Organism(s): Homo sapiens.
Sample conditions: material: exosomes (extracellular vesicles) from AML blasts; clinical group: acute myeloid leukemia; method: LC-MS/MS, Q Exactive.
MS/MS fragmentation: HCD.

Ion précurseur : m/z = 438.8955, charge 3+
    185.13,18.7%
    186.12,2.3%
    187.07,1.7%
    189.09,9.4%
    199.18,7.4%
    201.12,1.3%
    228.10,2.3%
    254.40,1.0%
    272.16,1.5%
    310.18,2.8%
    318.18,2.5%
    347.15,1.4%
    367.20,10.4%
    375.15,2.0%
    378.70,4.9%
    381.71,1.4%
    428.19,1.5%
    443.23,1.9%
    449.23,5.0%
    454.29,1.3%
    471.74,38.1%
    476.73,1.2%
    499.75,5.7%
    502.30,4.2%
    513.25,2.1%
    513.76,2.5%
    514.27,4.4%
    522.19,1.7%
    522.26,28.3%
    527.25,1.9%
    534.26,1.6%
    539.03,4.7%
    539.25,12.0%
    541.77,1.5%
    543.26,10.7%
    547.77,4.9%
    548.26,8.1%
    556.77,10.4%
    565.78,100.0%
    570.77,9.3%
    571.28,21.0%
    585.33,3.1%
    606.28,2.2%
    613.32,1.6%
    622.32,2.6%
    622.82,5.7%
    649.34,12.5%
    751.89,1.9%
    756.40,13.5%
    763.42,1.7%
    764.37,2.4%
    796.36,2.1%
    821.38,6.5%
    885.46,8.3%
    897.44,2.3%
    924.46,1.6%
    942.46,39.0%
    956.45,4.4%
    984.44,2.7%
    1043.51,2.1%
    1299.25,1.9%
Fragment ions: 367.20: y3 +YKG; 571.28: y5 +FG; 756.40: y7 +KG; 378.70: y7(2+); 885.46: y8 +E; 443.23: y8(2+); 942.46: y9 +G; 471.74: y9(2+); 1043.51: y10 +T; 522.26: y10(2+); 565.78: y11(2+) +S; 622.32: y12(2+) +L; 185.13: b2 +AL; 272.16: b3 +S; 186.12: y2-H2O; 924.46: y9-H2O; 513.25: y10-H2O(2+); 556.77: y11-H2O(2+); 613.32: y12-H2O(2+); 547.77: b11-NH3(2+); 187.07: internal GE; 189.09: internal ST; 201.12: internal LS; 375.15: internal STGE; 513.76: y10-H2O(2+)+i
Plausible peptides:
1) ALSTGEKGFGYKG (almost certain, 98%)
Modified residues: none
Protein: Peptidyl-prolyl cis-trans isomerase A (PPIA, P62937)
Taxon: Homo sapiens
Order taken from the database: K7-G8, F9-G10, Y11-G13